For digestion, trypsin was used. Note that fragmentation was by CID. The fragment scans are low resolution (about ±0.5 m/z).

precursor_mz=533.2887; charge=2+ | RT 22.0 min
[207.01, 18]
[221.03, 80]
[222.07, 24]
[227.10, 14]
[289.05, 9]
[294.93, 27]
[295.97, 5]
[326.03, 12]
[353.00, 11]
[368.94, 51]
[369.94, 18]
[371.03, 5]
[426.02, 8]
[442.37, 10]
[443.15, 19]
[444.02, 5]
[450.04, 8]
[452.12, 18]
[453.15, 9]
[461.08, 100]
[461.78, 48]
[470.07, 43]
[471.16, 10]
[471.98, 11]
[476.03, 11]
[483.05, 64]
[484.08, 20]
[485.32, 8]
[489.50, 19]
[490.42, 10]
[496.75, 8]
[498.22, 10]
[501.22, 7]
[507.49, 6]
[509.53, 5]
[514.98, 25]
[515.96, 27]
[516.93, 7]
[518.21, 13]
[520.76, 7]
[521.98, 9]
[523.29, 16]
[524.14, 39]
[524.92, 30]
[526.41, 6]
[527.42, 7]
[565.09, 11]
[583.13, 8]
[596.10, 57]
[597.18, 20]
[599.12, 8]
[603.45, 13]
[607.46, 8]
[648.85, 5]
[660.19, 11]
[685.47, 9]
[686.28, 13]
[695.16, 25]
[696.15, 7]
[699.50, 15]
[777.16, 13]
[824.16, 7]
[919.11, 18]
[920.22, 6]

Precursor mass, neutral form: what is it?
Subtract 1.00728 from the m/z and multiply the result by 2: 1064.563 Da.

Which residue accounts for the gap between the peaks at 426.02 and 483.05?
Here the gap is 57.03, a match for glycine (G) with its residue mass of 57.02.

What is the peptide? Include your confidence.
1. SGPEVLGHAAK, probability 99%

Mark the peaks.
289.05	y3
353.00	b4-H2O
426.02	y4
461.08	y9^2
470.07	b5
471.16	b5+i
483.05	y5
484.08	y5+i
524.14	precursor-H2O^2
565.09	b6-H2O
583.13	b6
596.10	y6
597.18	y6+i
695.16	y7
696.15	y7+i
777.16	b8
824.16	y8
919.11	b10
920.22	b10+i

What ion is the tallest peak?
Ion: y9^2. m/z: 461.08. Corresponds to the last 9 residues (PEVLGHAAK), charge 2+.

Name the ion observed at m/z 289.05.
m/z 289.05 is y3: the last 3 residues (AAK), charge 1+.